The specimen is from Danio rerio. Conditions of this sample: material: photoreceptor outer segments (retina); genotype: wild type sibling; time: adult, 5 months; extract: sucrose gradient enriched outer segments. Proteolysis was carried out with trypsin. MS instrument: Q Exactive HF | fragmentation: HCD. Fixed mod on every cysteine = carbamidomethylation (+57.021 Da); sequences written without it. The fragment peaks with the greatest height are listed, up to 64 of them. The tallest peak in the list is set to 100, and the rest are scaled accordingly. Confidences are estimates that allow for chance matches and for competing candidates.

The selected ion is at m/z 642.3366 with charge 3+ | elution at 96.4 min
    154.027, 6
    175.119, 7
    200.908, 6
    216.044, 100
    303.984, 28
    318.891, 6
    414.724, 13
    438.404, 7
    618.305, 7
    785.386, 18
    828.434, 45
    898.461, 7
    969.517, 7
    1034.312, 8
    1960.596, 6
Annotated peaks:
y1	175.119
y6(2+)	414.724
y4	618.305
b7	785.386
y6	828.434
b8	898.461
b9	969.517
Best candidate: IPMNTLDLAQPIEQWR [highly likely, 90%]
Mods: none
Calculated mass: 1923.9877 Da
Error: +0.2 ppm
Protein match: Synaptotagmin-2 isoform X1 (syt2a, A0AC58INT1)
Taxon: Danio rerio
Observed mass: 1923.988 Da
Order taken from the database: I1-D7, P11-I12, E13-W15